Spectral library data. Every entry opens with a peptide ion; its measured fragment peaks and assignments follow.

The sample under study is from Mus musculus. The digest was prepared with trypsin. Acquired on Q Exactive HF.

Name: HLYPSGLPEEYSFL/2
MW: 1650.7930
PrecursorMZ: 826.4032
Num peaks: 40
120.081 82 imm. F
136.076 25 imm. Y
143.118 7 int(GL-CO)
171.113 4 int(GL)
199.108 11 int(PE-CO)
199.180 4
207.113 28 int(SF-CO)
223.156 6 a2
227.103 28 int(PE)
235.108 12 int(SF)
251.150 18 b2
274.187 6
275.103 5
279.171 22 y2
327.203 5
328.150 5
338.135 4 int(PEE-H2O)
344.124 4
355.195 6 int(PSGL)
356.146 49 int(PEE)
362.135 4
396.203 34 b3-H2O
414.214 23 b3
490.267 5
491.211 4
492.261 7
518.262 5
519.201 8
588.229 6
605.342 13
606.245 4 int(PEEYS)
655.320 11 b6
740.410 30 a7
750.395 11 b7-H2O
768.404 100 b7
822.470 5
873.399 4
994.495 12 b9
1123.541 29 b10
1355.628 17 b12-H2O
Confidence: very high